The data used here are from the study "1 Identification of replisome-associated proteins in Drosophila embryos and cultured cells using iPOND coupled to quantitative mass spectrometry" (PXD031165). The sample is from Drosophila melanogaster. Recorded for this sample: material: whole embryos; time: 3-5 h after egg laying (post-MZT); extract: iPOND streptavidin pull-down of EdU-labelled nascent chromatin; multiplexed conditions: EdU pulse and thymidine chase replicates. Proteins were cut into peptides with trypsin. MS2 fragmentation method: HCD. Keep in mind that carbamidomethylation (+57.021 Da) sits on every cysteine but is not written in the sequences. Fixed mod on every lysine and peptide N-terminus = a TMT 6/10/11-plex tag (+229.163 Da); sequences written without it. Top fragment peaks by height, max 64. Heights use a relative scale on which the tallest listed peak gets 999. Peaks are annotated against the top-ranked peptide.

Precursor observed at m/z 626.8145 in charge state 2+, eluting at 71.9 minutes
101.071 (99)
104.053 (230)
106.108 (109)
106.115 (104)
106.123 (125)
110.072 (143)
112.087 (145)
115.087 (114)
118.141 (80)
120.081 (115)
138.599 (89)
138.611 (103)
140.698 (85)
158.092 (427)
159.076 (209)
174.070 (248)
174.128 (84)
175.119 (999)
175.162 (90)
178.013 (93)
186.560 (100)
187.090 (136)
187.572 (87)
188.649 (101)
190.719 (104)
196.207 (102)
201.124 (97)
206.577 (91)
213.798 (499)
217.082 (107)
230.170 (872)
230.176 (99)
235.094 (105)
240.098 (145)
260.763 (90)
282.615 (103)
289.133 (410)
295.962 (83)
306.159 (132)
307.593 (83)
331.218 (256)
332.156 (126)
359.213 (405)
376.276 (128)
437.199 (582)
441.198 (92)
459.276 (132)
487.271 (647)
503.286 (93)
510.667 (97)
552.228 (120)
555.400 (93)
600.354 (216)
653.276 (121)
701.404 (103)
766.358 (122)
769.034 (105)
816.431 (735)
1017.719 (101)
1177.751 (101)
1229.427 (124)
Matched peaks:
101.071 → Q immonium
104.053 → M immonium
112.087 → R-NH3 immonium
158.092 → y1-NH3
175.119 → y1
217.082 → int TD
230.170 → intact tag
289.133 → y2-NH3
306.159 → y2
331.218 → a1
359.213 → b1
437.199 → y3
459.276 → a2
487.271 → b2
552.228 → y4
600.354 → b3
653.276 → y5
701.404 → b4
766.358 → y6
816.431 → b5
What it could be: {"EQLTDMMR": "confident"}
PTMs: only the fixed ones
Calculated mass: 1251.6154 Da
Precursor error: -0.8 ppm
Intensity explained: 58%
Bond coverage: 7 of 7
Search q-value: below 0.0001
Protein: GH01724p (p47, Q7K3Z3)
Residues: 149-156
Neutral mass: 1251.614 Da
Stretches of unproven order: none